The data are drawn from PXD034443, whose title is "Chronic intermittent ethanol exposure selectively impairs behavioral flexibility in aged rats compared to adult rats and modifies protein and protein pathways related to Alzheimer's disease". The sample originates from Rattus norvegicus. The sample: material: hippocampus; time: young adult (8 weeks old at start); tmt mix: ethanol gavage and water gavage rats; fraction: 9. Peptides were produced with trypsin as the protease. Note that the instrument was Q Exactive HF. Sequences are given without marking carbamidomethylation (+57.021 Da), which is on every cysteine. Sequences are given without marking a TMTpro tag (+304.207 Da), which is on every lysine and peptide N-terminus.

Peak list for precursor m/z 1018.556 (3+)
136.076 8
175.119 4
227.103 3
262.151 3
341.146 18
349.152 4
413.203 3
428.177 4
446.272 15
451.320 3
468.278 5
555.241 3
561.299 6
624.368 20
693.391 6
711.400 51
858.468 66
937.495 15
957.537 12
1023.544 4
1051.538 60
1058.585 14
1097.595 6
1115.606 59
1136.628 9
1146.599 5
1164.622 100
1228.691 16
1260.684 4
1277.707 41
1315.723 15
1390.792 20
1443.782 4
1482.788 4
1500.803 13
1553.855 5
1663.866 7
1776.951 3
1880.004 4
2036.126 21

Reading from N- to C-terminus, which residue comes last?
The residue is arginine (R).

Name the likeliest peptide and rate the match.
YGVSPENIILYGQSIGTVPTVDLASR
Estimated confidence: 99%

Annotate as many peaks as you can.
ion	m/z
y1	175.119
y2	262.151
y4	446.272
y5	561.299
y8	858.468
y9	957.537
y10	1058.585
y11	1115.606
y12	1228.691
y13	1315.723
y14	1443.782
y15	1500.803
y16	1663.866
y17	1776.951
b1	468.278
b3	624.368
b4	711.400
b6	937.495
b7	1051.538
b8	1164.622
b9	1277.707
b10	1390.792
b11	1553.855
y11-H2O	1097.595
y15-H2O	1482.788
b4-H2O	693.391
b9-NH3	1260.684
a7	1023.544
a8	1136.628
int. PE	227.103
int. PEN	341.146
int. YGQ	349.152
int. VSPE	413.203
int. SPEN	428.177
Imm-Y	136.076